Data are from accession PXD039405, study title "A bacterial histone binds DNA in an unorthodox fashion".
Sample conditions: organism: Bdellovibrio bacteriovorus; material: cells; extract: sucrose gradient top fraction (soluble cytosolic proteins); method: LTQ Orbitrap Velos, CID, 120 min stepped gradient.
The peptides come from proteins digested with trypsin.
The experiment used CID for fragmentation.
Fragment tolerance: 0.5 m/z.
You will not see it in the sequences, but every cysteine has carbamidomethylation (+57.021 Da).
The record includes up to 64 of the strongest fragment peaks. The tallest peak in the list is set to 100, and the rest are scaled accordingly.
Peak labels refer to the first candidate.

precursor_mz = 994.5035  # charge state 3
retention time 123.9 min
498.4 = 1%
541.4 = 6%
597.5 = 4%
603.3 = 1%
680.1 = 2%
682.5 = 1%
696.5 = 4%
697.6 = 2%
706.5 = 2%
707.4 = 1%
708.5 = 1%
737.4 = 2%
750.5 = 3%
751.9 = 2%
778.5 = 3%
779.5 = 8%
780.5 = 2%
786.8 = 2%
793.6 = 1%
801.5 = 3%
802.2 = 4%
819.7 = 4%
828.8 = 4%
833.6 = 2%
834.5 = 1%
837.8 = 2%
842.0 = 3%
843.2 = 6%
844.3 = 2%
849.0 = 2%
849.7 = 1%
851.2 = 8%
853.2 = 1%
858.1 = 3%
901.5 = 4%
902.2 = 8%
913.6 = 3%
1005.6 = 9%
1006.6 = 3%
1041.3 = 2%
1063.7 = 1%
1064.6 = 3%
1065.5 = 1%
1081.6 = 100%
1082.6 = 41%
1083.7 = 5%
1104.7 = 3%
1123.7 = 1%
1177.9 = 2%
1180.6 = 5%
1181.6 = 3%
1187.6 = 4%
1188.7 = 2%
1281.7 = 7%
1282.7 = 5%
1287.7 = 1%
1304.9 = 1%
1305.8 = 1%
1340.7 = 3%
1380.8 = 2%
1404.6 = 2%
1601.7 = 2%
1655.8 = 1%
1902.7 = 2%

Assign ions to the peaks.
y6 at 750.5 | y7 at 913.6 | y9 at 1081.6 | y9++ at 541.4 | y10 at 1180.6 | y11 at 1281.7 | y12 at 1380.8 | b6 at 706.5 | b7 at 819.7 | b9 at 1005.6 | b14++ at 751.9 | b16++ at 851.2 | b17++ at 901.5 | b26++ at 1404.6 | y9-NH3 at 1064.6 | b6 13C at 707.4 | b9 13C at 1006.6 | y9-NH3 13C at 1065.5 | y9 13C at 1082.6 | y10 13C at 1181.6 | y11 13C at 1282.7

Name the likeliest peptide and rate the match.
- KVAEDYLGEPVTEAVVTVPAYFNDAQR: very high, 99%